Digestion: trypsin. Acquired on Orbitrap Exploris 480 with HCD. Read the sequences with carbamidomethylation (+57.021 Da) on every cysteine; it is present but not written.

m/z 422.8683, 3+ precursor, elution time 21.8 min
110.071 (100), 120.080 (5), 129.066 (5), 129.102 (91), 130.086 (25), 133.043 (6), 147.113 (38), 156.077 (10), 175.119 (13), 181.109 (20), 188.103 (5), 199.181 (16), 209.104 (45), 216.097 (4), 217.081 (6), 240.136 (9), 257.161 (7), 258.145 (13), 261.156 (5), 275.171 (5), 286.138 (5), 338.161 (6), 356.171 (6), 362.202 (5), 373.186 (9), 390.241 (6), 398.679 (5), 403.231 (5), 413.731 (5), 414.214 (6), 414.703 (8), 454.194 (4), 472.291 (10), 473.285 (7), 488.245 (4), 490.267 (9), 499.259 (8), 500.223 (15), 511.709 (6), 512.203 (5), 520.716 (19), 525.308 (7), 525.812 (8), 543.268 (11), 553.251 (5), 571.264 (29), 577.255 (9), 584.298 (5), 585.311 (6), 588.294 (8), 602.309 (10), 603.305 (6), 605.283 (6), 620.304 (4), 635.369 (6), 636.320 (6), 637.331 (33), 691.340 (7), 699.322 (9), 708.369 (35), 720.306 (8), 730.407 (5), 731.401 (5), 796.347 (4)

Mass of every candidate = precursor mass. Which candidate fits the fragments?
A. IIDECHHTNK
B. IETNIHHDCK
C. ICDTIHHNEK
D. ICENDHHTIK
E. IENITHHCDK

A fits best. Ion matches (b and y): 9 for A, 3 for B, 2 for C, 3 for D and 3 for E.

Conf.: 99%
Interpreted peaks: 147.113 is y1, 261.156 is y2, 362.202 is y3, 499.259 is y4, 636.320 is y5, 796.347 is y6, 398.679 is y6^2, 520.716 is y8^2, 577.255 is y9^2, 129.102 is y1-H2O, 130.086 is y1-NH3, 454.194 is y7-H2O^2, 511.709 is y8-H2O^2, 512.203 is y8-NH3^2, 199.181 is a2, 110.071 is H immonium, 133.043 is C(cam) immonium